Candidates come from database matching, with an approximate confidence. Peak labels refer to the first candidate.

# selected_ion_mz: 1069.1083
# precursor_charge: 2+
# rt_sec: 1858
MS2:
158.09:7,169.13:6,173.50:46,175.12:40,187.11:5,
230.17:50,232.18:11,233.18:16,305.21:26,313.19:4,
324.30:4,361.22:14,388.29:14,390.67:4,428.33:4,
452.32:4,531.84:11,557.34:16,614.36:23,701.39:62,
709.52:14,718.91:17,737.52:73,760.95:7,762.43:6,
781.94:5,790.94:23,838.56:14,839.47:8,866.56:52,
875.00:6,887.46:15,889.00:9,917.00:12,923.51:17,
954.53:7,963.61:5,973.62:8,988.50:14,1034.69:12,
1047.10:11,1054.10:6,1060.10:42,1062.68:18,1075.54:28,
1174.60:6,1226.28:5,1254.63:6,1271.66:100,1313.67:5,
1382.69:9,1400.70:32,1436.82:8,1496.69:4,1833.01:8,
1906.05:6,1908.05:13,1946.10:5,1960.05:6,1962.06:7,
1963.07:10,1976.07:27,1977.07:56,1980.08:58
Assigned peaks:
ion	m/z
y1-NH3	158.09
y1	175.12
VS internal	187.11
cleaved tag	305.21
y3	361.22
y5	557.34
y6	614.36
y7	701.39
a1	709.52
b8^2	718.91
b1	737.52
b9^2	762.43
b10-H2O^2	781.94
b10^2	790.94
a2	838.56
b11^2	839.47
b2	866.56
y9	887.46
b12^2	889.00
b13-H2O^2	923.51
b3	963.61
y10	988.50
a4	1034.69
prec-H2O^2	1060.10
b4	1062.68
y11	1075.54
y12	1174.60
y13-NH3	1254.63
y13	1271.66
y14-H2O	1382.69
y14	1400.70
b8	1436.82
Call: [TMTpro]-K[TMTpro]EPVSTGESGPVSVR [firm]
Explained intensity: 62% | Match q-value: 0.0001 | Protein match: G protein-regulated inducer of neurite outgrowth 1 (Gprin1, A0A8I6AJM0) | Stretches of unproven order: G7-E8, S13-V14

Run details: Sampled organism(s): Rattus norvegicus. The sample: material: whole brain. Proteolytic enzyme: trypsin. Fragmentation was carried out by HCD, with Orbitrap Fusion as the instrument.